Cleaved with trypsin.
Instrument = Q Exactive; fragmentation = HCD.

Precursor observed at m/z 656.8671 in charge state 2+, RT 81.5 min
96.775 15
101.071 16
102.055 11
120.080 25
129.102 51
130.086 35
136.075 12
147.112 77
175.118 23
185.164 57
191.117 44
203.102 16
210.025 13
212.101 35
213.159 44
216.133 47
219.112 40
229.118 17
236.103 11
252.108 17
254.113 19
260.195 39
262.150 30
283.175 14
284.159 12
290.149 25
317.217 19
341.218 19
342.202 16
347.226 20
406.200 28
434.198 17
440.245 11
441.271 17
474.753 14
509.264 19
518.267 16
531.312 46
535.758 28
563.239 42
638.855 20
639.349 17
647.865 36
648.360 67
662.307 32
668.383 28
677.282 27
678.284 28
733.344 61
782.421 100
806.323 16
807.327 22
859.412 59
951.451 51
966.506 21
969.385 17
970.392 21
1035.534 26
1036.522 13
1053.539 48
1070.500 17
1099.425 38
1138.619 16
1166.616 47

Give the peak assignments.
y1 147.112
y2 260.195
y3 347.226
y5 531.312
b6 668.383
b7 782.421
b8++ 440.245
b9 966.506
b10 1053.539
b11 1166.616
y1-H2O 129.102
y1-NH3 130.086
y11-H2O 1138.619
b9-H2O++ 474.753
b10-H2O 1035.534
b10-NH3 1036.522
b10-H2O++ 518.267
parent-H2O++ 647.865
parent-NH3++ 648.360
Q immonium 101.071

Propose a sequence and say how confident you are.
- RIGQNVNPSSIK (firm, 99%)

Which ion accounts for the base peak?
At m/z 782.421 the ion is b7, which denotes the first 7 residues (RIGQNVN), charge 1+.

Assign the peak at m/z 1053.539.
m/z 1053.539 is labelled b10, which refers to the first 10 residues (RIGQNVNPSS), charge 1+.

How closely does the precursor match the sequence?
The calculated m/z is 656.8702, so the error is -4.8 ppm.